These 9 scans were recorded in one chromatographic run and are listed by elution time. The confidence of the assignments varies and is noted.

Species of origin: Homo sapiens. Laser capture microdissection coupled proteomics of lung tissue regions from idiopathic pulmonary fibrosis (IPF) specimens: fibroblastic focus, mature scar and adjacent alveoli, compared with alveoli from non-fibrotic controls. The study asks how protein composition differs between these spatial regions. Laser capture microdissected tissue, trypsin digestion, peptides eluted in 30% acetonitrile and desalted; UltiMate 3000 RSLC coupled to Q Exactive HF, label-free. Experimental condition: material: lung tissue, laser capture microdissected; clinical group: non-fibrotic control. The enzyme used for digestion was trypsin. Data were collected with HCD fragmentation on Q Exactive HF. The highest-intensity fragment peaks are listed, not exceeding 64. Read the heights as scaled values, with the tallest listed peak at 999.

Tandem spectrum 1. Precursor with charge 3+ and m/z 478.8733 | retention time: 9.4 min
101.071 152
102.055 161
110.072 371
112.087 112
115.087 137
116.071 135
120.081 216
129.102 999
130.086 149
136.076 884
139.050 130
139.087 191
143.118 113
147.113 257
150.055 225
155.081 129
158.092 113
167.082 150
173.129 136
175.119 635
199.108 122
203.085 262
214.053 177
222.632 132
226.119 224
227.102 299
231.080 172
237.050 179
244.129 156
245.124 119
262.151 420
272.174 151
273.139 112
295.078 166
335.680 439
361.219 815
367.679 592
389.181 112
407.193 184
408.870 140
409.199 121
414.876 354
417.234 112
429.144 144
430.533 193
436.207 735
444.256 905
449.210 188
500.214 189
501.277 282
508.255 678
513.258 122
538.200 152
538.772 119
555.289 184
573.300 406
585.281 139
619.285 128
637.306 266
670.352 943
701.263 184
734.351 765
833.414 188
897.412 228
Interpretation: M[Dioxidation]MDKYPEM[Oxidation]VSR (0.50); MM[Dioxidation]DKYPEM[Oxidation]VSR (0.40)
These differ only in where the modification sits.
Ion assignments, assuming the first: y1+ 175.119; y2+ 262.151; y3+ 361.219; y4+ 508.255; y6+ 734.351; y6++ 367.679; y7+ 897.412; y7++ 449.210; y8++ 513.258; b2+ 295.078; b4+ 538.200; b5+ 701.263; y1-NH3+ 158.092; y2-NH3+ 245.124; y4-CH4SO+ 444.256; y5-CH4SO+ 573.300; y5-H2O+ 619.285; y6-CH4SO+ 670.352; y6-CH4SO++ 335.680; y7-CH4SO+ 833.414; int(DKY) 407.193; imm E 102.055; imm R-NH3 112.087; imm Y 136.076

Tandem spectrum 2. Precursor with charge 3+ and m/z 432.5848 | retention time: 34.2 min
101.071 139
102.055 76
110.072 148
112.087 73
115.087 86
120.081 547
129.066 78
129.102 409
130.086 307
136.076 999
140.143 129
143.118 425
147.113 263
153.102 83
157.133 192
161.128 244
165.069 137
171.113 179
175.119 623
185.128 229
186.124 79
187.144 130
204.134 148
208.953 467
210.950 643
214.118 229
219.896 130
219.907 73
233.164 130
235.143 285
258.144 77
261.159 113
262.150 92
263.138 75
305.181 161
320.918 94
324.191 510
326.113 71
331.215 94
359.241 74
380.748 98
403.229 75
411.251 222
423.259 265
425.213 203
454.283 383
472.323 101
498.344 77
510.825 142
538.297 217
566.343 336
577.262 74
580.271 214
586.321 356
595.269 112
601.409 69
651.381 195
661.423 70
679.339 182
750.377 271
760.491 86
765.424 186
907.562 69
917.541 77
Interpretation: M[Oxidation]QIFVK[Methyl]TLTGK (0.85); another sequence or form (0.15)
Error: +0.5 ppm
Ion assignments: y1+ 147.113; y2+ 204.134; y3+ 305.181; y6+ 661.423; y6++ 331.215; y7+ 760.491; y7++ 380.748; y8+ 907.562; y8++ 454.283; y9++ 510.825; y1-H2O+ 129.102; y1-NH3+ 130.086; y2-H2O+ 186.124; y10-NH3++ 566.343; b9-NH3++ 538.297; precursor-CH4SO+++ 411.251; imm Q 101.071; imm F 120.081

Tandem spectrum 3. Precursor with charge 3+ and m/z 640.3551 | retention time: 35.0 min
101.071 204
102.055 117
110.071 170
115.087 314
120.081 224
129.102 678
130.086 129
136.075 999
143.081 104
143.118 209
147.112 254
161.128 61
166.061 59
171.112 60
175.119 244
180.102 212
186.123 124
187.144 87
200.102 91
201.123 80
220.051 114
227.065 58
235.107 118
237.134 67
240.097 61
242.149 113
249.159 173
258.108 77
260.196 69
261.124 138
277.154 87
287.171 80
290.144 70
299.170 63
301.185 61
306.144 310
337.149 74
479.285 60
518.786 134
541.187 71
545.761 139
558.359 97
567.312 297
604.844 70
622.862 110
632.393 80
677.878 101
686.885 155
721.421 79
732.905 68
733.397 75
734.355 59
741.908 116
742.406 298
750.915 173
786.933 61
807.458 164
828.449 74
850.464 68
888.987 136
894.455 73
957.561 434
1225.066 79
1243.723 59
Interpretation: AAYLQETGKPLDETLK[Methyl]K (0.70); AAYLQETGKPLDE[Methyl]TLKK (0.15); another sequence or form (0.15)
These differ only in where the modification sits.
Ion assignments, assuming the first: y1+ 147.112; y5+ 632.393; y8+ 957.561; y8++ 479.285; y11+ 1243.723; y12++ 686.885; y13++ 750.915; y14++ 807.458; y15++ 888.987; b2+ 143.081; b3+ 306.144; y1-H2O+ 129.102; y1-NH3+ 130.086; y12-H2O++ 677.878; y13-H2O++ 741.908; y13-NH3++ 742.406; a2+ 115.087; int(GK) 186.123; int(AY) 235.107; int(QE-H2O) 240.097; int(LQ) 242.149; int(YL-CO) 249.159; int(QE) 258.108; int(YL) 277.154; int(TGK) 287.171; imm Q 101.071; imm E 102.055; imm Y 136.075

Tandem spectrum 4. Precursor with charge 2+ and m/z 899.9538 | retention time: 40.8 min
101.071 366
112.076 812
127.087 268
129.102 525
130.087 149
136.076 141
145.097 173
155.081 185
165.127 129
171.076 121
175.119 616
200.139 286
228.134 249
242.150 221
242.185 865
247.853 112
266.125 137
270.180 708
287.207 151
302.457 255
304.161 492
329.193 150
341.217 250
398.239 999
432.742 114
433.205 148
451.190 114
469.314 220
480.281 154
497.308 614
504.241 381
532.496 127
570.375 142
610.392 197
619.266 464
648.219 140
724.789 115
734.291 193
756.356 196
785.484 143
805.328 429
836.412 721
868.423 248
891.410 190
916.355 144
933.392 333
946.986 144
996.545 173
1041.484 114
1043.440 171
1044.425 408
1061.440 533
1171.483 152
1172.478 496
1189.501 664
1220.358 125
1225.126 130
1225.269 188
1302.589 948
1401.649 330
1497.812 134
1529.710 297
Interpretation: K[Formyl]IQVLQQQADDAEER (0.60); [Formyl]-KIQVLQQQADDAEER (0.25); another sequence or form (0.15)
These differ only in where the modification sits.
Ion assignments, assuming the first: y1+ 175.119; y2+ 304.161; y3+ 433.205; y4+ 504.241; y5+ 619.266; y6+ 734.291; y7+ 805.328; y8+ 933.392; y9+ 1061.440; y10+ 1189.501; y11+ 1302.589; y12+ 1401.649; y13+ 1529.710; b2+ 270.180; b3+ 398.239; b4+ 497.308; b5+ 610.392; y8-NH3+ 916.355; y9-H2O+ 1043.440; y9-NH3+ 1044.425; y10-H2O+ 1171.483; y10-NH3+ 1172.478; y13-H2O++ 756.356; b4-NH3+ 480.281; a1+ 129.102; a2+ 242.185; a4+ 469.314; int(QV-CO) 200.139; int(QV) 228.134; int(IQ) 242.150; int(IQV) 341.217; imm Q 101.071

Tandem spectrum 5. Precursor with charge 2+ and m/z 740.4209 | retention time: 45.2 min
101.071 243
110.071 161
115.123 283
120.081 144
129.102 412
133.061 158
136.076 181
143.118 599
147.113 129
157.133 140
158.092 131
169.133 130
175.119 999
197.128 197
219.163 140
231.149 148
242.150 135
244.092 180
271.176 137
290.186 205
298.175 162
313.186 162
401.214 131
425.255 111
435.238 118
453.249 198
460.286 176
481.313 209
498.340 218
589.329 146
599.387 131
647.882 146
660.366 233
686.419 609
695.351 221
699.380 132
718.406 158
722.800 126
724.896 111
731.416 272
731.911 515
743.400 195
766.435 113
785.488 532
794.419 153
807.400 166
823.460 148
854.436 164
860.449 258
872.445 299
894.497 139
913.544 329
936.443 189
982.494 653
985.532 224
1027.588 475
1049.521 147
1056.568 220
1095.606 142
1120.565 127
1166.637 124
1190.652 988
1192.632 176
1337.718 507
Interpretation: K[Methyl]FYNQVSTPLLR (0.90)
Error: +1.8 ppm
Ion assignments: y1+ 175.119; y4+ 498.340; y5+ 599.387; y6+ 686.419; y7+ 785.488; y8+ 913.544; y9+ 1027.588; y10+ 1190.652; y11+ 1337.718; b2+ 290.186; b3+ 453.249; b5+ 695.351; b6+ 794.419; b8+ 982.494; b10+ 1192.632; y1-NH3+ 158.092; y2-NH3+ 271.176; y4-NH3+ 481.313; b3-H2O+ 435.238; a1+ 115.123; a3+ 425.255; precursor-H2O++ 731.416; precursor-NH3++ 731.911; imm Q 101.071; imm F 120.081; imm Y 136.076

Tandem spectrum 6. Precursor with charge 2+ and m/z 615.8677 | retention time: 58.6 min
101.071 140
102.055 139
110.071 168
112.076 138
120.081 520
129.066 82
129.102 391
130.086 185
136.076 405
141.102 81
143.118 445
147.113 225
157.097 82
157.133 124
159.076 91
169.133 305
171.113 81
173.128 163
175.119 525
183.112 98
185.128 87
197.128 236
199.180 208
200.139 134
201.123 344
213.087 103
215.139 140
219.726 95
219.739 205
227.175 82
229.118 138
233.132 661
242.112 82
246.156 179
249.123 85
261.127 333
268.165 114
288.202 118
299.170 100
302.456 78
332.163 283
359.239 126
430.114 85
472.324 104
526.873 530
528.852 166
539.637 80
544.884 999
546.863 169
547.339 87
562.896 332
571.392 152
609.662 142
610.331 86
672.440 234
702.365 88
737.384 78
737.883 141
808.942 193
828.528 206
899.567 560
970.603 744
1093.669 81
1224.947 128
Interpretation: M[Oxidation]LAAK[Formyl]TVLAIR (0.90)
Error: +3.5 ppm
Ion assignments: y1+ 175.119; y2+ 288.202; y3+ 359.239; y4+ 472.324; y5+ 571.392; y6+ 672.440; y7+ 828.528; y8+ 899.567; y9+ 970.603; b2+ 261.127; b3+ 332.163; b2-CH4SO+ 197.128; b3-CH4SO+ 268.165; a2+ 233.132; int(AAK[Formyl]) 299.170

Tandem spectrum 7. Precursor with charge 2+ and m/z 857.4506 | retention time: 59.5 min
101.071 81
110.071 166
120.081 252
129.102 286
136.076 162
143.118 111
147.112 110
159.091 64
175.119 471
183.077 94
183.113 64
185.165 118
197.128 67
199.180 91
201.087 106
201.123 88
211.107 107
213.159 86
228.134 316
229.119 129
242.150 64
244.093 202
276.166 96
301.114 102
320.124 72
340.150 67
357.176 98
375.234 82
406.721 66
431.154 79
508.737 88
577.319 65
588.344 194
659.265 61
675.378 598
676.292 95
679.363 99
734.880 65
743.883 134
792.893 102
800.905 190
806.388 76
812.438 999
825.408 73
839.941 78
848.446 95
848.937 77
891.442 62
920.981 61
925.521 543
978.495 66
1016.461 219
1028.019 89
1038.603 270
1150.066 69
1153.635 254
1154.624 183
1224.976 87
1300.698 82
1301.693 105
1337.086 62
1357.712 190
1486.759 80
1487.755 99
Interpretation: INEGFDLLHSGK[Formyl]SIR (0.90)
Error: +1.2 ppm
Ion assignments: y1+ 175.119; y3+ 375.234; y5+ 588.344; y6+ 675.378; y7+ 812.438; y7++ 406.721; y8+ 925.521; y9+ 1038.603; y10+ 1153.635; y10++ 577.319; y11+ 1300.698; y12+ 1357.712; y12++ 679.363; y13+ 1486.759; y13++ 743.883; y14++ 800.905; b2+ 228.134; b3+ 357.176; b6+ 676.292; y13-H2O++ 734.880; b2-NH3+ 211.107; b3-NH3+ 340.150; b6-NH3+ 659.265; precursor-H2O++ 848.446; precursor-NH3++ 848.937; int(SI-H2O) 183.113; int(SI) 201.123; int(DL) 229.119; int(NE) 244.093; int(NEG) 301.114; int(GFD) 320.124; imm H 110.071; imm F 120.081; y11+ iso1 1301.693; y13+ iso1 1487.755

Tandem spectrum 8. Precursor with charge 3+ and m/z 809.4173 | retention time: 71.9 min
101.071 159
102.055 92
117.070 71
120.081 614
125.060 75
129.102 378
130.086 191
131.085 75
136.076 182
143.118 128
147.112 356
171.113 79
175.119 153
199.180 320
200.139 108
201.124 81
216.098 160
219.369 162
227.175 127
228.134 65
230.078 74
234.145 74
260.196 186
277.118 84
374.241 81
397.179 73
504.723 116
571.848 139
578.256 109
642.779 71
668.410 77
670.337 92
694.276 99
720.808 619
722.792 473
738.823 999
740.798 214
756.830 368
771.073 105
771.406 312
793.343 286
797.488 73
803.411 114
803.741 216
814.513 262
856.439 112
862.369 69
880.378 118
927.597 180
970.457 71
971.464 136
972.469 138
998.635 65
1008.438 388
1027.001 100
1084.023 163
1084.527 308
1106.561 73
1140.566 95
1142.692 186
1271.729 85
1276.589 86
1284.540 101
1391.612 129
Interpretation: DSGRDYVSQFEGSALGK[Methyl]QLNLK (0.85); another sequence or form (0.15)
Error: +2.6 ppm
Ion assignments: y1+ 147.112; y2+ 260.196; y3+ 374.241; y7+ 814.513; y8+ 927.597; y9+ 998.635; y11+ 1142.692; y11++ 571.848; y12+ 1271.729; y21+++ 771.073; b6+ 694.276; b7+ 793.343; b7++ 397.179; b8+ 880.378; b9+ 1008.438; b9++ 504.723; b10++ 578.256; b11+ 1284.540; b11++ 642.779; b18++ 970.457; b19++ 1027.001; b20++ 1084.023; b21++ 1140.566; y1-H2O+ 129.102; y1-NH3+ 130.086; y7-NH3+ 797.488; b8-H2O+ 862.369; precursor-H2O+++ 803.411; precursor-NH3+++ 803.741; int(LG-CO) 143.118; int(LG) 171.113; int(GK[Methyl]) 200.139; int(SQ) 216.098; int(LN) 228.134; int(FE) 277.118; imm Q 101.071; imm E 102.055; imm F 120.081; imm Y 136.076; b20++ iso1 1084.527

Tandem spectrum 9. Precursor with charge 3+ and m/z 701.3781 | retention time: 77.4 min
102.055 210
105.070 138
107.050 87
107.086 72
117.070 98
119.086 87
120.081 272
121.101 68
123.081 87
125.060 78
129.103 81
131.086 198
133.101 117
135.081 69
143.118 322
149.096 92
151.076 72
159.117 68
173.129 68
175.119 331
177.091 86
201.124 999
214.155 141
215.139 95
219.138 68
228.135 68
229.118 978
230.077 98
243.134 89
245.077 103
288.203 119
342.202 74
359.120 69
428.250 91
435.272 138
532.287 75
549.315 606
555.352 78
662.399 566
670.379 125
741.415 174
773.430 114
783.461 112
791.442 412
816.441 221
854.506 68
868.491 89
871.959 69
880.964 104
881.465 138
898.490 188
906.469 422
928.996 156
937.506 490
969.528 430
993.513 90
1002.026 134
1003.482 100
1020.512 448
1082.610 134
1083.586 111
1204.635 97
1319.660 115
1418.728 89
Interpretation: VELEAK[Methyl]VDALNDEINFLR (0.85); another sequence or form (0.15)
Error: +3.3 ppm
Ion assignments: y1+ 175.119; y2+ 288.203; y3+ 435.272; y4+ 549.315; y5+ 662.399; y6+ 791.442; y7+ 906.469; y8+ 1020.512; y10+ 1204.635; y11+ 1319.660; y12+ 1418.728; y14++ 816.441; y15++ 880.964; y16++ 937.506; y17++ 1002.026; b2+ 229.118; b3+ 342.202; b7+ 783.461; b8+ 898.490; b9+ 969.528; b10+ 1082.610; y4-NH3+ 532.287; y6-H2O+ 773.430; y8-NH3+ 1003.482; y15-H2O++ 871.959; y16-NH3++ 928.996; y17-NH3++ 993.513; b8-NH3+ 881.465; a2+ 201.124; int(AK[Methyl]) 214.155; int(EL-CO) 215.139; int(LN) 228.135; int(ND) 230.077; int(EL) 243.134; int(DE) 245.077; int(NDE) 359.120; int(AK[Methyl]VD) 428.250; imm E 102.055; imm F 120.081